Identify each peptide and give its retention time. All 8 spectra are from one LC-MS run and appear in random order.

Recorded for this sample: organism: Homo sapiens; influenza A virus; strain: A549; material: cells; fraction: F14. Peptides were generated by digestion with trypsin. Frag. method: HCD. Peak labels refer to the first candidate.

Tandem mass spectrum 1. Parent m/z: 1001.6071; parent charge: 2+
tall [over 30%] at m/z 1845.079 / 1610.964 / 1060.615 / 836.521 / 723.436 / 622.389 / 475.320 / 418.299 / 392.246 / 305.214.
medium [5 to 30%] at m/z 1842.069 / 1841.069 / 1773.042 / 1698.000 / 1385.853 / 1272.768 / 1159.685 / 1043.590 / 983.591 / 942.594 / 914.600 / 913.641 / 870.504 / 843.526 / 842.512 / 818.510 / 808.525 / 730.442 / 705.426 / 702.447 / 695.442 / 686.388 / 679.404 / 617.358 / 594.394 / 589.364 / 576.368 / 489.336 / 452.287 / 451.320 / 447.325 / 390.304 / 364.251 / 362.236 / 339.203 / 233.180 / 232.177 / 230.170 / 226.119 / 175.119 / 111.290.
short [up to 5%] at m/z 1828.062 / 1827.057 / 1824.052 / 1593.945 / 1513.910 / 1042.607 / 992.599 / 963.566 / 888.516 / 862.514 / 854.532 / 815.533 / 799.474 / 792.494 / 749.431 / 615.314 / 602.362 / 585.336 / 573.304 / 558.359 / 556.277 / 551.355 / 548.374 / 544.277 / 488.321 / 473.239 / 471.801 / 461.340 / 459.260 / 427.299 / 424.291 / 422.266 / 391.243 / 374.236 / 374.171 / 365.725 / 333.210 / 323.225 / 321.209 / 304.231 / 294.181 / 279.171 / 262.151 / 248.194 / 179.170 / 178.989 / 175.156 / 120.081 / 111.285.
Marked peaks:
120.08 → F immonium
175.12 → y_1
262.15 → y_2
305.21 → cleaved tag
339.20 → internal PQI
364.25 → a_1
392.25 → b_1
452.29 → internal PQIL
459.26 → internal PTLF
488.32 → y_4
551.36 → internal PQILV
573.30 → internal PTLFN
585.34 → y_5-NH3
589.36 → a_3
602.36 → y_5
617.36 → b_3
686.39 → internal PTLFNL
702.45 → a_4
730.44 → b_4
749.43 → y_6
815.53 → a_5
843.53 → b_5
862.51 → y_7
914.60 → a_6
942.59 → b_6
963.57 → y_8
992.60 → precursor-H2O 2+
1042.61 → y_9-H2O
1043.59 → y_9-NH3
1060.62 → y_9
1159.69 → y_10
1272.77 → y_11
1385.85 → y_12
1513.91 → y_13
1593.95 → y_14-NH3
1610.96 → y_14
Rank 1: (+304.21)-SPQILVPTLFNLLSR
Match probability: 0.99
Lower-ranked matches: none close
RT (min): 117.9

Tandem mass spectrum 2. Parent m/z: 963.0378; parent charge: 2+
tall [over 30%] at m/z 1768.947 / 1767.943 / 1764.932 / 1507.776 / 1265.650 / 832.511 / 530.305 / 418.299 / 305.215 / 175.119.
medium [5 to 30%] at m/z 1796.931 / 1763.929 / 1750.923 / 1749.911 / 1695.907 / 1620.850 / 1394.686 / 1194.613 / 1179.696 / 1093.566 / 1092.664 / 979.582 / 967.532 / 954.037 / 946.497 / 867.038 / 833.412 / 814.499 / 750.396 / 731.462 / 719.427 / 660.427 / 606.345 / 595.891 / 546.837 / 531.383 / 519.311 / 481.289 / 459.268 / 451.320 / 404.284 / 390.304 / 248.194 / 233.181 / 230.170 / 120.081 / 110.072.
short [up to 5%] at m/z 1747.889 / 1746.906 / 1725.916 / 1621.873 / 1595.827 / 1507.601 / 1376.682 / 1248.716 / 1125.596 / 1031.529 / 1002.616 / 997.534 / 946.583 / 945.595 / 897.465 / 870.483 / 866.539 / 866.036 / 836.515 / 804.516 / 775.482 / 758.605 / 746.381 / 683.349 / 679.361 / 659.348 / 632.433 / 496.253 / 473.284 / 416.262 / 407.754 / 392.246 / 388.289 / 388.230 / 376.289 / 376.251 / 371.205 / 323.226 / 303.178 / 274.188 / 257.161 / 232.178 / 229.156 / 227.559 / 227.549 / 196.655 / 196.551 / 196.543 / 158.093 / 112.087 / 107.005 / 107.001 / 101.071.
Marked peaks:
112.09 → R-NH3 immonium
120.08 → F immonium
158.09 → y_1-NH3
175.12 → y_1
257.16 → y_2-NH3
274.19 → y_2
305.22 → cleaved tag
371.21 → y_3-NH3
388.23 → y_3
390.30 → a_1
418.30 → b_1
459.27 → y_4
530.31 → y_5
531.38 → b_2
632.43 → a_3
659.35 → y_6
660.43 → b_3
731.46 → b_4
746.38 → y_7
804.52 → a_5
814.50 → b_5-H2O
832.51 → b_5
833.41 → y_8
946.50 → y_9
954.04 → precursor-H2O 2+
979.58 → b_6
1092.66 → b_7
1093.57 → y_10
1179.70 → b_8
1194.61 → y_11
1248.72 → b_9-H2O
1265.65 → y_12
1376.68 → y_13-H2O
1394.69 → y_13
1507.78 → y_14
Rank 1: (+304.21)-LLEATFLSSEAANVR
Match probability: 0.99
Lower-ranked matches: none close
RT (min): 109.3

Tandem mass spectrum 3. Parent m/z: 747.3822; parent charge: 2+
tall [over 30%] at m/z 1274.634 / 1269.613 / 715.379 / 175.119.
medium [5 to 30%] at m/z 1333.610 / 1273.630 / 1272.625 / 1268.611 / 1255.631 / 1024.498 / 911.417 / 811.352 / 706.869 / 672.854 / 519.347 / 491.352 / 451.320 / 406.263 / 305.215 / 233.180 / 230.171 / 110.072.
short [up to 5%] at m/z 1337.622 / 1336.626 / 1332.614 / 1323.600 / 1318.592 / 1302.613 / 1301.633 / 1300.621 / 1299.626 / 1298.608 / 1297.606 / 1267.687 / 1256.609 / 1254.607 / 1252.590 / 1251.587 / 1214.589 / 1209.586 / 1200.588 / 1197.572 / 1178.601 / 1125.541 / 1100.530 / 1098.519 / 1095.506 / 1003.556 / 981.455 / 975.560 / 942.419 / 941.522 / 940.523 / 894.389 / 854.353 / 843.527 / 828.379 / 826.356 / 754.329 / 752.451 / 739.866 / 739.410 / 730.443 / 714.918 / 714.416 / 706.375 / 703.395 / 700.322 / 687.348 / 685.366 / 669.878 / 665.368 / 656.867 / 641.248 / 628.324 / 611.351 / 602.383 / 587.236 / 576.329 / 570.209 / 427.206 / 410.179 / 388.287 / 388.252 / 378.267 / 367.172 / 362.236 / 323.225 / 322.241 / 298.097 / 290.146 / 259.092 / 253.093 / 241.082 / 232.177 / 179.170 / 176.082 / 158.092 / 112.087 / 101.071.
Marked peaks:
101.07 → Q immonium
110.07 → H immonium
112.09 → R-NH3 immonium
158.09 → y_1-NH3
175.12 → y_1
290.15 → y_2
305.22 → cleaved tag
378.27 → a_1
406.26 → b_1
410.18 → y_3-NH3
427.21 → y_3
491.35 → a_2
519.35 → b_2
570.21 → y_4-NH3
587.24 → y_4
602.38 → b_3-CH4SO
700.32 → y_5
715.38 → precursor-CH4SO 2+
730.44 → b_4-CH4SO
811.35 → y_6-NH3
828.38 → y_6
843.53 → b_5-CH4SO
911.42 → y_7-CH4SO
1003.56 → b_6-CH4SO
1024.50 → y_8-CH4SO
1301.63 → b_8-H2O
1302.61 → b_8-NH3
Rank 1: (+304.21)-TIM(+15.99)QLC(+57.02)HDR
Match probability: 0.99
Lower-ranked matches: none close
RT (min): 28.5

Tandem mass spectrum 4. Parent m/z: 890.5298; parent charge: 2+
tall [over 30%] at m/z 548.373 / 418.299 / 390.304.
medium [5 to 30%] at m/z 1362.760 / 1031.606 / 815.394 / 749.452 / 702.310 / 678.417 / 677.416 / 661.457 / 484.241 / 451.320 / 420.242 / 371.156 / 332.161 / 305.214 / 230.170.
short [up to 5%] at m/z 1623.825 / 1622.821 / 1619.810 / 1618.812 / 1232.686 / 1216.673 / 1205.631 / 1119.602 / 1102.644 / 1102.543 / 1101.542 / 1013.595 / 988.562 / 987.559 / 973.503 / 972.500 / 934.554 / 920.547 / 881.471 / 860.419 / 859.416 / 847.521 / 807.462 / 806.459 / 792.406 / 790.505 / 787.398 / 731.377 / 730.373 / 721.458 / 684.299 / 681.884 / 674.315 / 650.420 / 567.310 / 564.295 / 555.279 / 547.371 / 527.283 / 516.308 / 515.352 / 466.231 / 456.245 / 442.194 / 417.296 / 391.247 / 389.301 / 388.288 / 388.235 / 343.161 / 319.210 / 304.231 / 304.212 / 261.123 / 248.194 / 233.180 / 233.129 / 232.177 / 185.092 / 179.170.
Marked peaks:
185.09 → internal PS
233.13 → internal PY-CO
261.12 → internal PY
305.21 → cleaved tag
332.16 → internal PYA
371.16 → internal PSGE
390.30 → a_1
418.30 → b_1
451.32 → y_1
484.24 → internal PSGEI
515.35 → b_2
516.31 → y_7 2+
548.37 → y_2
650.42 → a_3
661.46 → y_3
678.42 → b_3
681.88 → y_10 2+
721.46 → a_4
749.45 → b_4
790.51 → y_4
847.52 → y_5
934.55 → y_6
1013.60 → y_7-H2O
1031.61 → y_7
1102.64 → y_8
1119.60 → b_8
1232.69 → b_9
1362.76 → y_10
Rank 1: (+304.21)-IPYAPSGEIPK(+304.21)
Match probability: 0.99
Lower-ranked matches: none close
Probable second peptide in the scan: (+304.21)-DFYELEPEK(+304.21), charge 2, m/z 889.48; its peaks: b_2 567.31, y_3 677.42, b_3 730.37, y_4 806.46, b_4 859.42, b_5 972.50, b_6 1101.54
RT (min): 77.4

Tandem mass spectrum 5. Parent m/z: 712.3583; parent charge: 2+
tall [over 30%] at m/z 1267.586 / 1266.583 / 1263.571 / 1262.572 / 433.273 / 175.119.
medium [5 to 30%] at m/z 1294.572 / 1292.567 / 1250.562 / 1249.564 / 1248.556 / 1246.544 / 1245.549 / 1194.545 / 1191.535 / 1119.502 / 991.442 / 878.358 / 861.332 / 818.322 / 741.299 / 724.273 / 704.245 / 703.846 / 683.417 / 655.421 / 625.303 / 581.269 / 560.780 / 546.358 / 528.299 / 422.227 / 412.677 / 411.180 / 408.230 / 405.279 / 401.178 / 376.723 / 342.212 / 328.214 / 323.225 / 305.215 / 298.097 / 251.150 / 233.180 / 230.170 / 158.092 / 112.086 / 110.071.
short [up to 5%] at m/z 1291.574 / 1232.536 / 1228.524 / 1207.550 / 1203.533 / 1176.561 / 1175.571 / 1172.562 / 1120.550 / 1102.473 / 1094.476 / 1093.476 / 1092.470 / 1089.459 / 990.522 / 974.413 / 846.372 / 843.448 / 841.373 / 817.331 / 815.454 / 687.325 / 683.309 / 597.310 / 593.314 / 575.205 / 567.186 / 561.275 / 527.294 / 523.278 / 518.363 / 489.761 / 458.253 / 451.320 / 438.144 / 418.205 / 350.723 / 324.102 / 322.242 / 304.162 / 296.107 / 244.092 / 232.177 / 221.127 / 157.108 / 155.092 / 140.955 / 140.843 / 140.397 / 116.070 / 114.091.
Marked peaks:
110.07 → H immonium
112.09 → R-NH3 immonium
157.11 → y_1-H2O
158.09 → y_1-NH3
175.12 → y_1
304.16 → y_2
305.22 → cleaved tag
401.18 → y_3-NH3
405.28 → a_1
411.18 → internal LHC(+57.02)
418.21 → y_3
422.23 → b_4 2+
433.27 → b_1
438.14 → internal C(+57.02)YN
518.36 → a_2
546.36 → b_2
560.78 → b_6 2+
567.19 → internal C(+57.02)YNE
575.21 → internal HC(+57.02)YN
581.27 → y_4
625.30 → b_7 2+
655.42 → a_3
683.42 → b_3
703.85 → precursor-NH3 2+
724.27 → y_5-NH3
741.30 → y_5
815.45 → a_4
843.45 → b_4
861.33 → y_6-NH3
878.36 → y_6
974.41 → y_7-NH3
991.44 → y_7
1120.55 → b_6
Rank 1: (+304.21)-QLHC(+57.02)YNER
Match probability: 0.99
Lower-ranked matches: none close
RT (min): 19.3

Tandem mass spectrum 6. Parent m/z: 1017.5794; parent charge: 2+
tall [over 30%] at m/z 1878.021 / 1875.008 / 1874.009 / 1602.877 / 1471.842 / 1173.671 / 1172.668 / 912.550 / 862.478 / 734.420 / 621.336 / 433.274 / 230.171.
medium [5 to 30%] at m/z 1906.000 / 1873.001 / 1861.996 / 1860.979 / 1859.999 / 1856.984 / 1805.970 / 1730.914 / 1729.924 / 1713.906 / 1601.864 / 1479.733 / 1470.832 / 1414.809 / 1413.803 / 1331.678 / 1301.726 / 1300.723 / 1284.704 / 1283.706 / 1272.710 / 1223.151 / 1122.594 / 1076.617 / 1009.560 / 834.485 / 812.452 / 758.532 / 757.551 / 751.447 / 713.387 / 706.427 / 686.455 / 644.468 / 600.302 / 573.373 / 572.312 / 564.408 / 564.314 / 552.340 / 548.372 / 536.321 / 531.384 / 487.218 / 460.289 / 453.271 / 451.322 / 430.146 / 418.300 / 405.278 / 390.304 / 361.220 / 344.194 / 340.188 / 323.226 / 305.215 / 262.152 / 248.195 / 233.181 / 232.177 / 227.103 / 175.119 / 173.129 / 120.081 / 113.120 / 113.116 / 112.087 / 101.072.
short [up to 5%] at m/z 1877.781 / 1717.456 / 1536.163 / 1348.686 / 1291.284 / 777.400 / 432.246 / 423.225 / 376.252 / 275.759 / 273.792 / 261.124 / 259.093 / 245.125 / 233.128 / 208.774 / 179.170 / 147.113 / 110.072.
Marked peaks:
101.07 → Q immonium
112.09 → R-NH3 immonium
175.12 → y_1
245.13 → y_2-NH3
262.15 → y_2
305.22 → cleaved tag
340.19 → internal PEI
344.19 → y_3-NH3
361.22 → y_3
405.28 → a_1
433.27 → b_1
453.27 → internal PEIL
460.29 → y_4
487.22 → internal PYPE
536.32 → a_2
552.34 → internal PEILV
564.31 → b_2
573.37 → y_5
600.30 → internal PYPEI
621.34 → b_3
686.46 → y_6
706.43 → a_4
713.39 → internal PYPEIL
734.42 → b_4
834.49 → a_5
862.48 → b_5
912.55 → y_8
1122.59 → b_7
1172.67 → y_10
1283.71 → y_11-NH3
1284.70 → y_11-NH3 iso1
1300.72 → y_11
1301.73 → y_11 iso1
1348.69 → b_9
1413.80 → y_12
1470.83 → y_13
1601.86 → y_14
Rank 1: (+304.21)-QMGLQPYPEILVVSR
Match probability: 0.90
Lower-ranked matches: none close
RT (min): 102.3

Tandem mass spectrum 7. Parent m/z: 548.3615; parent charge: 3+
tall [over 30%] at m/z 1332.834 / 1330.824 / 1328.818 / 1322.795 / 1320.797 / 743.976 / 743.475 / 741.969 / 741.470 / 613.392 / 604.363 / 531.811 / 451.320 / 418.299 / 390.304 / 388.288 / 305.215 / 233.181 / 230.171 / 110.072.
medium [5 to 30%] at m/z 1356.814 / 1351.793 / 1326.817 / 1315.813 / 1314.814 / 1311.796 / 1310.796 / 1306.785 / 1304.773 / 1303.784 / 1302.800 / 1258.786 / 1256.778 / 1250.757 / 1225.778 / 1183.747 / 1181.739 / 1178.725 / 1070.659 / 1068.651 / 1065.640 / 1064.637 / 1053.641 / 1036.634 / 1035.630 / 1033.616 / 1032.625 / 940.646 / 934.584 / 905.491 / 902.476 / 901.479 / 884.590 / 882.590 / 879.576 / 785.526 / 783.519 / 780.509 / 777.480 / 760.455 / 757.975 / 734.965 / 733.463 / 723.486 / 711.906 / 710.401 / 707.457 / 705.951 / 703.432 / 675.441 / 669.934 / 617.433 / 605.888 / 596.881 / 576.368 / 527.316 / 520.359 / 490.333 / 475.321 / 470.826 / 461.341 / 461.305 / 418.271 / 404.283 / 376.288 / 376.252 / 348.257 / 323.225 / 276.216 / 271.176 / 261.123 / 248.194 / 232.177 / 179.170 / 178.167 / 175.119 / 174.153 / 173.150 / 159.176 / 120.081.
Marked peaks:
305.22 → cleaved tag
390.30 → a_1
418.30 → b_1
451.32 → y_1
470.83 → y_3 2+
475.32 → b_2
520.36 → y_4 2+
576.37 → a_3
596.88 → b_6 2+
604.36 → b_3
613.39 → y_6 2+
675.44 → a_4
703.43 → b_4
760.46 → b_5
940.65 → y_3
1225.78 → y_6
Rank 1: (+304.21)-IGEVGK(+304.21)K(+304.21)
Match probability: 0.99
Lower-ranked matches: none close
RT (min): 43.4

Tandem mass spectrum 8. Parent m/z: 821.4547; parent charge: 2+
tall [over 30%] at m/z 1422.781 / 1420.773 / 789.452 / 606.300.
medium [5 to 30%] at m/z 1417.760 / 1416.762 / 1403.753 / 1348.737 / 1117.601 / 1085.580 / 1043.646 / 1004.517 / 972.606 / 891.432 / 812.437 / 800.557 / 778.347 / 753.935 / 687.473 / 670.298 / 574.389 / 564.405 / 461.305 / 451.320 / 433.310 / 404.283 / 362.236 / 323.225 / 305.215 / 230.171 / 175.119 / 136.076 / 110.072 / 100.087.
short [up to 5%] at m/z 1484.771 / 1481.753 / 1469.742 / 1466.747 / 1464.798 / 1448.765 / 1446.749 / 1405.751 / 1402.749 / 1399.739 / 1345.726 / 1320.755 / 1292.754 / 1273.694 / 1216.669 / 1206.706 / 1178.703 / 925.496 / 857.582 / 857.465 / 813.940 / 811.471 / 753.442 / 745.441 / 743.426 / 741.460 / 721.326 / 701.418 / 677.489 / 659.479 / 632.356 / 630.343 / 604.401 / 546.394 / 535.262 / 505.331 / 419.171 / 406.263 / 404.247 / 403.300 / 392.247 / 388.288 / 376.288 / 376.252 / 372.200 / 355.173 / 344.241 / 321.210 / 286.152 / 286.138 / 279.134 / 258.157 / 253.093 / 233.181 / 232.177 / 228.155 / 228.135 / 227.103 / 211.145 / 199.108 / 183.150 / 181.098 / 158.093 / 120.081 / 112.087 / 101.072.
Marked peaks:
112.09 → R-NH3 immonium
136.08 → Y immonium
158.09 → y_1-NH3
175.12 → y_1
258.16 → y_2-CH4SO
286.14 → internal LGD
305.22 → cleaved tag
362.24 → b_1
372.20 → y_3-CH4SO
419.17 → y_3-NH3
433.31 → a_2
461.31 → b_2
535.26 → y_4-CH4SO
546.39 → a_3
574.39 → b_3
606.30 → y_5-CH4SO
659.48 → a_4
670.30 → y_5
687.47 → b_4
721.33 → y_6-CH4SO
778.35 → y_7-CH4SO
789.45 → precursor-CH4SO 2+
800.56 → b_5
857.58 → b_6
891.43 → y_8-CH4SO
972.61 → b_7
1004.52 → y_9-CH4SO
1043.65 → b_8
1117.60 → y_10-CH4SO
1206.71 → b_9
1216.67 → y_11-CH4SO
1292.75 → a_10
1320.76 → b_10
Rank 1: (+304.21)-GVLLLGDAYNM(+15.99)R
Match probability: 0.99
Lower-ranked matches: none close
RT (min): 83.5